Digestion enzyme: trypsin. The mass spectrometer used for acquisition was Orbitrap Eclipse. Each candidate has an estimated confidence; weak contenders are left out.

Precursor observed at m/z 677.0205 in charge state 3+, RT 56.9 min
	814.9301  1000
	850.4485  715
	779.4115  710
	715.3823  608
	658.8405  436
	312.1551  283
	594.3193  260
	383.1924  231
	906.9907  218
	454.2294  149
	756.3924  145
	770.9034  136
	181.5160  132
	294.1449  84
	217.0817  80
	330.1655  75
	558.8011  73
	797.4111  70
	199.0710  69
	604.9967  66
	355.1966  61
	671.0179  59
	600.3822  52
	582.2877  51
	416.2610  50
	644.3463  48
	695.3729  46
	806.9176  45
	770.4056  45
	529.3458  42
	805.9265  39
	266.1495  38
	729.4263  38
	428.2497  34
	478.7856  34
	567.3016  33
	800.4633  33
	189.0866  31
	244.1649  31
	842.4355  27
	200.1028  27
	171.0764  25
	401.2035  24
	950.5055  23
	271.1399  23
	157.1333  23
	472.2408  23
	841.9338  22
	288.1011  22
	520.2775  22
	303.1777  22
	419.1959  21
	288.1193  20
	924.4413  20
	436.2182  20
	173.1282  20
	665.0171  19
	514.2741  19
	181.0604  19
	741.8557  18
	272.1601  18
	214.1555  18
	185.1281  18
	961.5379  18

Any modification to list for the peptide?
Yes, it carries carbamidomethylation on C10.

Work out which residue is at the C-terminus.
Arginine, symbol R.

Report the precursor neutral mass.
The neutral mass is 2028.040 Da, from (m/z − 1.00728) × 3.

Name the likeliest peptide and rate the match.
ESLAAQLEAC(cam)RAEALLAGR
Estimated probability: 99%

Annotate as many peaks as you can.
814.9301: y15++
850.4485: y16++
779.4115: y14++
715.3823: y13++
658.8405: y12++
312.1551: b3-H2O
594.3193: y11++
383.1924: b4-H2O
906.9907: y17++
454.2294: b5-H2O
770.9034: y14-NH3++
217.0817: b2
330.1655: b3
558.8011: y10++
199.0710: b2-H2O
604.9967: y17+++
671.0179: prec-H2O+++
600.3822: y6
582.2877: b6-H2O
416.2610: y4
695.3729: b7-H2O
770.4056: y14-H2O++
529.3458: y5
805.9265: y15-H2O++
729.4263: y7
478.7856: y9++
567.3016: y16+++
800.4633: y8
189.0866: a2
842.4355: y16-NH3++ M+1
200.1028: int AQ
401.2035: b4
950.5055: y18++
271.1399: int AAQ
157.1333: int LA-CO
472.2408: b5
841.9338: y16-NH3++
303.1777: y3
741.8557: b14-H2O++
272.1601: int SLA
185.1281: int LA